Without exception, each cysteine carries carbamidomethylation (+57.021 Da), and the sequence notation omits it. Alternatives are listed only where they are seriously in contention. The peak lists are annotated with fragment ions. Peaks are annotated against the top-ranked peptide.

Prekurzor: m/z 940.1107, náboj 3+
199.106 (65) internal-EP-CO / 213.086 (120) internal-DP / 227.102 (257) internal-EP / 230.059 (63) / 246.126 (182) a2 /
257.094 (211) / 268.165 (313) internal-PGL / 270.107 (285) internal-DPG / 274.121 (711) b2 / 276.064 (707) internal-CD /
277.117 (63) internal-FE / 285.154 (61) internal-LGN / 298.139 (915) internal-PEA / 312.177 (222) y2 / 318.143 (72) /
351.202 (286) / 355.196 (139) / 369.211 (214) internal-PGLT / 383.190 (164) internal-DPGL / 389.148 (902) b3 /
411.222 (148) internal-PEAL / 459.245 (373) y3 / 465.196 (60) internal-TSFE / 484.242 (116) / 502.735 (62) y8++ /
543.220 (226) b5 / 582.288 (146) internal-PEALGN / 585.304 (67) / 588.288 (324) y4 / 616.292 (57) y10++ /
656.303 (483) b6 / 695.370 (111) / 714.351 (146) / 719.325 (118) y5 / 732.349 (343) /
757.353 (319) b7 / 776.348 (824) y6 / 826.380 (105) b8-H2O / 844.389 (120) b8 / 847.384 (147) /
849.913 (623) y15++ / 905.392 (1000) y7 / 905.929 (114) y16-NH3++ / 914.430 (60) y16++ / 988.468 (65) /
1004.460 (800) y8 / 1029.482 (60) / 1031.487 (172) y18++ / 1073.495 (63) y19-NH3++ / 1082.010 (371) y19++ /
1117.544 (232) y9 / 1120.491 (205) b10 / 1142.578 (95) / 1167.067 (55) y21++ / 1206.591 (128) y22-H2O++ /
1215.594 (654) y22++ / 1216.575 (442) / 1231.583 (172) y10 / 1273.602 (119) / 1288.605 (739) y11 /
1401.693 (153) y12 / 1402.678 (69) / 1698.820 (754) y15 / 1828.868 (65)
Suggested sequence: LCDPGLTSFEPEALGNLVEGMEFHR
Est. probability: 99%
Monoisotopic mass: 2817.3102 Da; Mass error: +0.0 ppm; Matched intensity: 85%; Backbone bonds with an ion: 20 of 24; Source protein: calcium/calmodulin-dependent protein kinase (TRIADDRAFT_50756, B3S632); Location: 368-392; Neutral mass: 2817.310 Da; Stretches of unproven order: L1-C2, P11-A13, H24-R25

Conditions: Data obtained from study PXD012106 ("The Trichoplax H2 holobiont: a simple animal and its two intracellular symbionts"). This sample is of Trichoplax sp. H2 origin. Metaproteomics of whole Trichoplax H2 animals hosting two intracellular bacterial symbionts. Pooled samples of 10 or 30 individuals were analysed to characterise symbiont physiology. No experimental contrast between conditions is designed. Recorded for this sample: material: whole animals. The sample was digested using trypsin. These are HCD spectra acquired on Q Exactive.